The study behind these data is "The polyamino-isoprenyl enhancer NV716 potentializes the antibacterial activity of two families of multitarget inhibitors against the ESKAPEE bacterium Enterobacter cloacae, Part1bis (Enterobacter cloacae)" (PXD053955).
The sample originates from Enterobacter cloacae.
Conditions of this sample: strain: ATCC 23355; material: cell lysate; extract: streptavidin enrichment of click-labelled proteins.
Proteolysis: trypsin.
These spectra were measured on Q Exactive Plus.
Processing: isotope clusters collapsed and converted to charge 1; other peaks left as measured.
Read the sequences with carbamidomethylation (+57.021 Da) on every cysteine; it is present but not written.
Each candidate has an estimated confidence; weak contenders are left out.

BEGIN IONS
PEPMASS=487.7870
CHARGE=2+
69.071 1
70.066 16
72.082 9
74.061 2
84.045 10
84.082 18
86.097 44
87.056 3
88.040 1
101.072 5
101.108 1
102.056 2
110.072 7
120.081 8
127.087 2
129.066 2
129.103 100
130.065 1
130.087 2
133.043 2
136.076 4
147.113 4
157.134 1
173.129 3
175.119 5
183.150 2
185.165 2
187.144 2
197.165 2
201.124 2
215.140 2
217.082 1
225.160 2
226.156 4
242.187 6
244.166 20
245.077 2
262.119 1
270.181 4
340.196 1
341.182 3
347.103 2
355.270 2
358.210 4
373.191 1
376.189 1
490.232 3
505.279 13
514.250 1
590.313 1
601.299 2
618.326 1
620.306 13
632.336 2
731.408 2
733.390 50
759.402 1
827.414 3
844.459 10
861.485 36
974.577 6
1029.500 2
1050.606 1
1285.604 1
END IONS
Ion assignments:
y1+ +K	147.113
y2+ +P	244.166
y3+ +N	358.210
y4+ +F	505.279
y5+ +D	620.306
y6+ +L	733.390
y7+ +K	861.485
b2+ +IK	242.187
b3+ +L	355.270
b6+ +DFN	731.408
y1-H2O+	129.103
y1-NH3+	130.087
y2-H2O+	226.156
y3-H2O+	340.196
y3-NH3+	341.182
y7-NH3+	844.459
b2-NH3+	225.160
FN internal	262.119
LDF internal	376.189
LDFN internal	490.232
imm. P	70.066
imm. K-NH3	84.082
imm. L/I	86.097
imm. N	87.056
imm. D	88.040
imm. K	101.108
imm. F	120.081
Best candidate: IKLDFNPK
Match probability: 99%
Chemical formula: C46H75N11O12
Calculated mass: 973.5597 Da
Share of listed intensity explained: 79%
Backbone bonds with an ion: 7 of 7
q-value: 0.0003
Order not fixed by the main ion series: none